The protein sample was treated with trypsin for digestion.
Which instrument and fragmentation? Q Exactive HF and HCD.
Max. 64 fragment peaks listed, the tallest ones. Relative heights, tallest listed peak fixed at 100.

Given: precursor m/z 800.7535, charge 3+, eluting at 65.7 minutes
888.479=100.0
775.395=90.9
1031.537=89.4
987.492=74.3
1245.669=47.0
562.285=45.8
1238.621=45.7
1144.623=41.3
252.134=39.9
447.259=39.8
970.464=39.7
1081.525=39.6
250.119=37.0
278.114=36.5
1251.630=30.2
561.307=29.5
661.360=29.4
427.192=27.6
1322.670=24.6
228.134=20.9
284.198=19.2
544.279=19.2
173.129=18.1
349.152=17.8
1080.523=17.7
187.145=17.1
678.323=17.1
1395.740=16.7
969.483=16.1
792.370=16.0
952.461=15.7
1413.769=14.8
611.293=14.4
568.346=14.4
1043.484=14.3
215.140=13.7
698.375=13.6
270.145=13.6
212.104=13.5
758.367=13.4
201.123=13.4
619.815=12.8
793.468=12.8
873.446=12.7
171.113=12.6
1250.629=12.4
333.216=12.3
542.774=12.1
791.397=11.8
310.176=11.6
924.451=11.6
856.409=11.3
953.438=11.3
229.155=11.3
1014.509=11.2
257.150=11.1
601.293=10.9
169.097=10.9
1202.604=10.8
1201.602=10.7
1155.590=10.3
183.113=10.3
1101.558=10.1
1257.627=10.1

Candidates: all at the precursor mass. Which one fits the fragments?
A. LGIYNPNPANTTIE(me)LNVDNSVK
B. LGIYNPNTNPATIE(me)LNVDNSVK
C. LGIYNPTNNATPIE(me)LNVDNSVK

Choose B, LGIYNPNTNPATIE(me)LNVDNSVK.

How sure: probable
Ion assignments: 169.10 = int(PA), 171.11 = b2, 187.15 = int(TI-CO), 212.10 = int(NP), 215.14 = int(TI), 228.13 = int(LN), 229.16 = y2-NH3, 250.12 = int(YN-CO), 252.13 = int(PAT-H2O), 257.15 = int(IE(me)), 270.15 = int(PAT), 278.11 = int(YN), 284.20 = b3, 333.22 = y3, 427.19 = int(NPNT), 447.26 = b4, 544.28 = b5-NH3, 561.31 = b5, 562.29 = y5, 661.36 = y6, 698.38 = y13-H2O²⁺, 758.37 = y7-NH3, 775.40 = y7, 873.45 = b8, 888.48 = y8, 969.48 = b9-H2O, 970.46 = b9-NH3, 987.49 = b9, 1014.51 = y9-NH3, 1031.54 = y9, 1144.62 = y10, 1155.59 = b11, 1238.62 = b12-H2O, 1245.67 = y11, 1395.74 = y13-H2O, 1413.77 = y13